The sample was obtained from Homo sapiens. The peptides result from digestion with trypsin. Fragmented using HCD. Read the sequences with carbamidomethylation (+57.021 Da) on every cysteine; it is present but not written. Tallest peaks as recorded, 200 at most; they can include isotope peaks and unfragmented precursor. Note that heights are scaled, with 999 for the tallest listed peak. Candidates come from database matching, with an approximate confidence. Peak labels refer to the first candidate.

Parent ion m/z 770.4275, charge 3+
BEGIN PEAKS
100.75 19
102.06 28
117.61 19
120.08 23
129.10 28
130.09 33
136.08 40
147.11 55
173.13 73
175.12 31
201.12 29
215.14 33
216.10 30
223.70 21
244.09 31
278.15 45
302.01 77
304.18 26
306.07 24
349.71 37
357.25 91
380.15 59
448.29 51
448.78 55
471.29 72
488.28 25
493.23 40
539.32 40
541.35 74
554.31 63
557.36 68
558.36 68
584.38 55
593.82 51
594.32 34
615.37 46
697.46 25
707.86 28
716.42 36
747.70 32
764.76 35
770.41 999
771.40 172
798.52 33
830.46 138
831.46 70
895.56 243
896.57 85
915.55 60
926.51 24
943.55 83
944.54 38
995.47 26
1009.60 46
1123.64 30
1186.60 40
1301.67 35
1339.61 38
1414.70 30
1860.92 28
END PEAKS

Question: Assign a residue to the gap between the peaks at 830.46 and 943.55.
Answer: Measured gap 113.09 versus residue mass 113.08: a match to leucine or isoleucine (L/I).

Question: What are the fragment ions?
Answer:
E immonium	102.06
F immonium	120.08
y1-H2O	129.10
y1-NH3	130.09
y1	147.11
TL internal	215.14
TN internal	216.10
NE internal	244.09
b2	304.18
b6-H2O 2+	349.71
y3	357.25
y8 2+	448.29
y8 2+ M+1	448.78
y4	471.29
y5	584.38
b10 2+	593.82
b5	615.37
y6	697.46
b12 2+	707.86
b6	716.42
p-NH3 3+	764.76
y7	798.52
b7	830.46
y8	895.56
y8 M+1	896.57
a8	915.55
b8-NH3	926.51
b8	943.55
b8 M+1	944.54
y9	1009.60
y10	1123.64
b10	1186.60
b12	1414.70

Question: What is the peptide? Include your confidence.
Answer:
1) RFPTLTNINENNPTLLNPIK (prob. 0.99)

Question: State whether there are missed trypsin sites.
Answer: 1 (after R1).